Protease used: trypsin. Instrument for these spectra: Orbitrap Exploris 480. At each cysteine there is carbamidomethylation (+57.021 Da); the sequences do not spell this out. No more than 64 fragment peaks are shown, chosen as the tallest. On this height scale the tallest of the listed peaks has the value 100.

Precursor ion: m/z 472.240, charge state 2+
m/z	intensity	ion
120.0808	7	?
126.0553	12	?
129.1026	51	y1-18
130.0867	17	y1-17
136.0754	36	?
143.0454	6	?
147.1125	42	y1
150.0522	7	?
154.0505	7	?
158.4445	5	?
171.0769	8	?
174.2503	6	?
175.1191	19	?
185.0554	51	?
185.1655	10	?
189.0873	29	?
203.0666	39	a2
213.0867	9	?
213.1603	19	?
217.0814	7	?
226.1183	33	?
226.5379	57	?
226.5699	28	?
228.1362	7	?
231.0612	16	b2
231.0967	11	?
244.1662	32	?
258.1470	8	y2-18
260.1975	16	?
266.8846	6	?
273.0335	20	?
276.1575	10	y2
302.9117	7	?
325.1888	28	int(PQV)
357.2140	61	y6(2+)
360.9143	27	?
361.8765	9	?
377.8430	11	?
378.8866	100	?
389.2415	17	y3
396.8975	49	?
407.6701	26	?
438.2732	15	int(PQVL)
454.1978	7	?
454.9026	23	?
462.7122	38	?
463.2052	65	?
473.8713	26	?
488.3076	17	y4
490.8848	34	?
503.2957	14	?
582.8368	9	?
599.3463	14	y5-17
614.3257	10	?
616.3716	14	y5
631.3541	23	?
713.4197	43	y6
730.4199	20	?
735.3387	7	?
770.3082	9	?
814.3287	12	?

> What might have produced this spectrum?
DDPQVLEK (99%)

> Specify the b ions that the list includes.
b2.

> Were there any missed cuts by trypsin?
None present.